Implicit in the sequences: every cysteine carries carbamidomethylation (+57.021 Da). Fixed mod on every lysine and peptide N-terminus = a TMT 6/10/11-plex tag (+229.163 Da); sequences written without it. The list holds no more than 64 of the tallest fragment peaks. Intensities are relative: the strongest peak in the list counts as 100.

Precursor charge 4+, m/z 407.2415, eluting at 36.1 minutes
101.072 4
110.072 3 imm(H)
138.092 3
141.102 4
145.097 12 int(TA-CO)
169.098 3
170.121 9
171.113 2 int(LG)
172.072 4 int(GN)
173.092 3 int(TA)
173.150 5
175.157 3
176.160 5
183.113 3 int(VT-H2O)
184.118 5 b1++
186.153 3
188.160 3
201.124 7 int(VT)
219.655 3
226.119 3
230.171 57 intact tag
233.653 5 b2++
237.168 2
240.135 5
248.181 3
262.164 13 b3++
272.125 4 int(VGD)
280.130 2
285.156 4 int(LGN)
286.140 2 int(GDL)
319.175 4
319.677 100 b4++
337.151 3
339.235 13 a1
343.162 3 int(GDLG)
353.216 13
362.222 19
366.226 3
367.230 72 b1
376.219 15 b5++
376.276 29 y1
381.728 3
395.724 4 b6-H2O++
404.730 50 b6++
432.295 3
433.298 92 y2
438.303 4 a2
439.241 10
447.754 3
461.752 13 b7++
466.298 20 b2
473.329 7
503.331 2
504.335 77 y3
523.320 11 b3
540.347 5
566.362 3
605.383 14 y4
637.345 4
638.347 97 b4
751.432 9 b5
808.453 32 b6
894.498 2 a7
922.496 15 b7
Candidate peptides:
1) HVGDLGNVTAGK 99%
Elemental formula: C65[13C]8H122N18[15N]2O21 | Explained intensity: 85% | Backbone bonds with an ion: 11 of 11 | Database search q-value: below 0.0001 | Precursor neutral mass: 1624.937 Da

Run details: Sample from Mus musculus. Sample details: material: skeletal muscle. The proteins underwent trypsin digestion. These spectra were measured on Q Exactive HF.